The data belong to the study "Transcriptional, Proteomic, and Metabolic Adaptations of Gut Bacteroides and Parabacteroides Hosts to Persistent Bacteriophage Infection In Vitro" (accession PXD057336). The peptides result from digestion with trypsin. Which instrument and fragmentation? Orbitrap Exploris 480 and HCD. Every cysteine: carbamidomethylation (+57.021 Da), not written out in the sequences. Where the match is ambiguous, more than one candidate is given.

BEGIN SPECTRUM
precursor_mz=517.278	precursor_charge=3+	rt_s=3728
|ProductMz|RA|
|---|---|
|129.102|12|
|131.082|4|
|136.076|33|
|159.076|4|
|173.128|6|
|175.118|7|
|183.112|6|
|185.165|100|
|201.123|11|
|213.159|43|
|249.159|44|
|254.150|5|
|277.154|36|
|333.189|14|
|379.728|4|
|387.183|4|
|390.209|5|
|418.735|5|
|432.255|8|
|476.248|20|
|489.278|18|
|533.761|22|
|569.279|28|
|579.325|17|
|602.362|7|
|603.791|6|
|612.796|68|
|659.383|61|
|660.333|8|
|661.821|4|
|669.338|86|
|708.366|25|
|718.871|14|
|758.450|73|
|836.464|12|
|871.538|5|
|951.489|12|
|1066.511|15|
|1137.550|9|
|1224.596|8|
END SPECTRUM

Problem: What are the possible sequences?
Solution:
1. LVLSADDKEFVGTR - very strong, 99%

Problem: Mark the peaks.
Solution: 185.165 a2; 669.338 y12++; 612.796 y11++; 213.159 b2; 569.279 y10++; 708.366 y6; 533.761 y9++; 476.248 y8++; 579.325 y5; 1066.511 y9; 333.189 y3; 718.871 y13++; 836.464 y7; 951.489 y8; 201.123 int. LS; 1137.550 y10; 660.333 y12-H2O++; 432.255 y4; 175.118 y1; 173.128 int. LS-CO; 183.112 int. LS-H2O; 603.791 y11-H2O++; 418.735 y7++; 159.076 int. SA; 131.082 int. SA-CO
Probably co-isolated: YLVGIVTNR, charge 2, m/z 517.80; its peaks: 277.154 b2; 390.209 y3; 489.278 y4; 602.362 y5; 659.383 y6; 758.450 y7; 871.538 y8